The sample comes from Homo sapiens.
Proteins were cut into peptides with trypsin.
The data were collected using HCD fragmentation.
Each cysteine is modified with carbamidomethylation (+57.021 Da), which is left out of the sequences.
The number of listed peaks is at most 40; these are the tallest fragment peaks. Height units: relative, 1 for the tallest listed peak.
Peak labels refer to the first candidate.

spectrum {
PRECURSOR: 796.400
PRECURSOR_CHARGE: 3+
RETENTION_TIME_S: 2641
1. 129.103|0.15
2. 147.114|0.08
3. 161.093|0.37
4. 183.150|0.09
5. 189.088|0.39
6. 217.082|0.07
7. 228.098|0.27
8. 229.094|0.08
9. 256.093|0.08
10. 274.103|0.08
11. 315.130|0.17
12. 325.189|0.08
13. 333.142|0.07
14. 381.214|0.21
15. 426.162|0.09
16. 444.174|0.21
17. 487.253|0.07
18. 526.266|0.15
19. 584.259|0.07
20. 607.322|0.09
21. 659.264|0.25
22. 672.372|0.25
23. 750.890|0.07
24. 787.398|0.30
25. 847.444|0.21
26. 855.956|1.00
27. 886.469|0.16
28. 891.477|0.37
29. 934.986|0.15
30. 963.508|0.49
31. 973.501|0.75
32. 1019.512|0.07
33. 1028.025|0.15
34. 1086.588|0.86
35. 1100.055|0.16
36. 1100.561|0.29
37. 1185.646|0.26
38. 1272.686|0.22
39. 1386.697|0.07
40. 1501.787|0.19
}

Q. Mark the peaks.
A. 855.956 (y15++), 1086.588 (y9+), 973.501 (y8+), 963.508 (y18++), 189.088 (b2+), 891.477 (y16++), 161.093 (a2+), 787.398 (y6+), 1100.561 (y21++ isotope), 228.098 (b3-H2O+), 1185.646 (y10+), 659.264 (b8-H2O+), 672.372 (y5+), 1272.686 (y11+), 847.444 (y15-NH3++), 444.174 (b5-H2O+), 381.214 (y3+), 315.130 (b4-H2O+), 886.469 (y7+), 1100.055 (y21++), 129.103 (y1-H2O+), 526.266 (int(YKSF)), 934.986 (y17++), 1028.025 (y19++), 256.093 (int(GSE-H2O)), 229.094 (int(NN)), 274.103 (int(GSE)), 147.114 (y1+), 325.189 (int(PIN)), 750.890 (y13++), 487.253 (y8++), 1019.512 (y19-NH3++), 333.142 (b4+), 217.082 (int(SE))

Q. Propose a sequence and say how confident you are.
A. TSGSEGSAPINNSVISVDYKSFK
Certainty: 0.99

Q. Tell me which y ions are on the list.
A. y1, y3, y5, y6, y7, y8, y9, y10, y11, y13, y15, y16, y17, y18, y19 and y21.

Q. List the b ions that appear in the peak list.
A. b2 and b4.